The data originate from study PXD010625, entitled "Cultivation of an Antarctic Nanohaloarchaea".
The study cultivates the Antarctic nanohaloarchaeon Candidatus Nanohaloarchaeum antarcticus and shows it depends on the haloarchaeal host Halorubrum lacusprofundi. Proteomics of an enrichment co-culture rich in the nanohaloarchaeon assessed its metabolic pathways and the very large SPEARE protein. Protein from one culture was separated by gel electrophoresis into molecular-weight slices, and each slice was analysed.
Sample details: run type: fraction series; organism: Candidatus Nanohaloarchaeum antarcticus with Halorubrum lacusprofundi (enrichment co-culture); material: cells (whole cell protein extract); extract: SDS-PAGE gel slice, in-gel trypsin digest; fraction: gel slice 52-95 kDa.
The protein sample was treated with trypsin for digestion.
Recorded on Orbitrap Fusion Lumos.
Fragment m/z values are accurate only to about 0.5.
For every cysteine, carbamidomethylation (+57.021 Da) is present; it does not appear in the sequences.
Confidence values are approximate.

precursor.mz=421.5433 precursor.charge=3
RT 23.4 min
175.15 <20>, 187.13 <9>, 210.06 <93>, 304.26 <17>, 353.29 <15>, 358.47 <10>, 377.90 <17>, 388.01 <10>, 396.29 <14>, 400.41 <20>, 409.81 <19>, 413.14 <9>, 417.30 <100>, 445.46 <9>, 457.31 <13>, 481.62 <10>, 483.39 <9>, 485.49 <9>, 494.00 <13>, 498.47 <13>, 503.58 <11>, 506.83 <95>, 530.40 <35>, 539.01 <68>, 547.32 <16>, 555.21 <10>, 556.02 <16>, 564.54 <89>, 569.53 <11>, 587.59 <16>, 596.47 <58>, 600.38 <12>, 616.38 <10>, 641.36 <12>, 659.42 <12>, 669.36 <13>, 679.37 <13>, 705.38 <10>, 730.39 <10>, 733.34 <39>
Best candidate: ADNRM[+15.9949]EILER - confident
Formula: C50H87N17O19S
Calculated mass: 1261.6085 Da
Matched intensity: 38%
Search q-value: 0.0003
Assignments:
175.15 <20> y1, 187.13 <9> b2, 210.06 <93> ?, 304.26 <17> y2, 353.29 <15> ?, 358.47 <10> ?, 377.90 <17> ?, 388.01 <10> ?, 396.29 <14> ?, 400.41 <20> ?, 409.81 <19> ?, 413.14 <9> ?, 417.30 <100> y3, 445.46 <9> ?, 457.31 <13> b4, 481.62 <10> ?, 483.39 <9> ?, 485.49 <9> ?, 494.00 <13> ?, 498.47 <13> ?, 503.58 <11> ?, 506.83 <95> ?, 530.40 <35> y4, 539.01 <68> y8 2+, 547.32 <16> ?, 555.21 <10> ?, 556.02 <16> ?, 564.54 <89> ?, 569.53 <11> ?, 587.59 <16> ?, 596.47 <58> y9 2+, 600.38 <12> ?, 616.38 <10> ?, 641.36 <12> ?, 659.42 <12> y5, 669.36 <13> ?, 679.37 <13> ?, 705.38 <10> ?, 730.39 <10> ?, 733.34 <39> b6